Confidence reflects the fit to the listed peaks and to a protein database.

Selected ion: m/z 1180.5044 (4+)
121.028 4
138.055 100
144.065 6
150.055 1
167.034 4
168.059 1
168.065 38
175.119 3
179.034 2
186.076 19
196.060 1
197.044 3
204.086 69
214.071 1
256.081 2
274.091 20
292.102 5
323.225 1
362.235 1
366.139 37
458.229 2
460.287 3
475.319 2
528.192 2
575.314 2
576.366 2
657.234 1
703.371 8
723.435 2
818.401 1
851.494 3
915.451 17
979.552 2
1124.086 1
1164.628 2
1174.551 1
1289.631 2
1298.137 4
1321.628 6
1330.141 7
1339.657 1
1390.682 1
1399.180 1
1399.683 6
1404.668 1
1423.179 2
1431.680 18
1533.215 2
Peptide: [TMTpro]-GLTFQQNASSM[Oxidation]C[Carbamidomethyl]VPDQDTAIR carrying about 2060 Da of N-glycan of unsettled composition
Confidence in the match: highly likely
Not ruled out: none
What each peak is: 138.055 ox HexNAc fragment, 204.086 ox HexNAc, 168.065 ox HexNAc-2H2O, 366.139 ox HexHexNAc, 274.091 ox NeuAc-H2O, 186.076 ox HexNAc-H2O, 1431.680 Y1++, 915.451 y8, 703.371 y6, 1330.141 Y0++, 144.065 ox HexNAc fragment, 292.102 ox NeuAc, 460.287 y4, 175.119 y1, 851.494 b5, 1164.628 b8, 979.552 b6, 528.192 ox Hex2HexNAc, 475.319 b2, 1533.215 Y2++, 723.435 b4, 576.366 b3, 575.314 y5, 458.229 y8++, 818.401 y7, 657.234 ox HexHexNAcNeuAc, 362.235 b1, 1174.551 y10

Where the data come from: The biological material was derived from Homo sapiens. Cleaved with trypsin. Measured on Orbitrap Exploris 480 (HCD).